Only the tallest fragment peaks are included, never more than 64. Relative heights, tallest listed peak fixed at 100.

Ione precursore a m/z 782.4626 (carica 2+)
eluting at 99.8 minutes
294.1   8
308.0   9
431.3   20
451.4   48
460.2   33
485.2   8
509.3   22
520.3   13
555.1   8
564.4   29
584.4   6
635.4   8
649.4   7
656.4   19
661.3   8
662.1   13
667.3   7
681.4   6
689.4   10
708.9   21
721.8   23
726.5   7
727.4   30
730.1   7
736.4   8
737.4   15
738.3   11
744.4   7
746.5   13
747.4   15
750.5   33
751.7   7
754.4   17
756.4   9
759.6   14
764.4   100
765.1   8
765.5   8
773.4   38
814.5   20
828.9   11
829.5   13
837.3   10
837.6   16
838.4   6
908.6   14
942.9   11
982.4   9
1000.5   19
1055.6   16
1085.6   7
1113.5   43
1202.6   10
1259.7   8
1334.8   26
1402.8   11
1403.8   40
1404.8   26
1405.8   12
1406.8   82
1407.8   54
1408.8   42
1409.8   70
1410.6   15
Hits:
- (tmtpro)-GFFASWLK(tmtpro) (0.99)
Formula: C65[13C]14H116N12[15N]4O16
Calculated monoisotopic mass: 1562.9106 Da
Error: +0.0 ppm
Intensity explained: 30%
Cleavages seen: 7 of 7
Protein: ABC-type dipeptide transport system, periplasmic component (KY5_2634, A0A291Q7R3)
Position in protein: 160-167
Order not shown by the fragments: none
Fragment annotation: y1 (451.4), b7 (1113.5), precursor-H2O++ (773.4), y3 (750.5), b4 (727.4), y2 (564.4), b2 (509.3), b5 (814.5), b3 (656.4), b6 (1000.5), y4 (837.6), y6 (1055.6), y5 (908.6), y7 (1202.6), b6-H2O (982.4), a7 (1085.6)

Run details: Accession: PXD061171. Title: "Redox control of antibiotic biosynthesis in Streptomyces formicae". Organism: Streptomyces formicae. Experimental condition: material: whole-cell biomass; medium: SFM agar; time: 5 days growth. The proteins were cleaved with trypsin. The instrument was Orbitrap Eclipse, and the fragmentation method was CID. MS2 resolution: low (0.5 m/z tolerance).